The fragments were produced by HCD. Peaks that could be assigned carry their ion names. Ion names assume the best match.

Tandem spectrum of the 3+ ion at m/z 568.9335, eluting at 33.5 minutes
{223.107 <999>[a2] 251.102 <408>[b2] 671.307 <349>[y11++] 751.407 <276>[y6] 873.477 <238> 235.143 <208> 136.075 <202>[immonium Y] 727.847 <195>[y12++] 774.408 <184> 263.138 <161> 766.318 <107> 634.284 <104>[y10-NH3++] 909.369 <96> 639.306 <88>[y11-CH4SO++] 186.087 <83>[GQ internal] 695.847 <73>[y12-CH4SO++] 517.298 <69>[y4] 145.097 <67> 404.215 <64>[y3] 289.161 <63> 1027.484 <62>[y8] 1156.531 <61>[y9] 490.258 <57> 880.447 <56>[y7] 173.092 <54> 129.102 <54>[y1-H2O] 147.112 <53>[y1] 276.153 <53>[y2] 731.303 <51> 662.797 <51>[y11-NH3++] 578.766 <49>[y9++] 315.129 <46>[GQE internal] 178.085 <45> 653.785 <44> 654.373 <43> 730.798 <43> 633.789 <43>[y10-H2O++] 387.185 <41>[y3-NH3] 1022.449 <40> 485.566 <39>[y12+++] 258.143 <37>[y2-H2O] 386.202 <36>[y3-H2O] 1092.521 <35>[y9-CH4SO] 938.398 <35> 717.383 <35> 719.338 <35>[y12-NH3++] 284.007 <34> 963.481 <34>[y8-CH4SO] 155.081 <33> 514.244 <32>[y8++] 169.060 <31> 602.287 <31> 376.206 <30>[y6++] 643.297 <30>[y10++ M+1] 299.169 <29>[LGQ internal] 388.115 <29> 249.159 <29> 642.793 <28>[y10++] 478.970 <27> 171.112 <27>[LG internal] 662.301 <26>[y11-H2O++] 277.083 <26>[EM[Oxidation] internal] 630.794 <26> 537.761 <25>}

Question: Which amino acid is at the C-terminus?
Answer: K, lysine.

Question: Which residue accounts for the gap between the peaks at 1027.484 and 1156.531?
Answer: The interval measures 129.047 and matches glutamate (E), residue mass 129.043.

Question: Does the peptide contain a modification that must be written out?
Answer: Yes, the peptide is modified: oxidation on M7.

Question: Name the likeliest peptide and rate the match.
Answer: SYLGQEM[Oxidation]EPHLQEK
Match confidence: 99%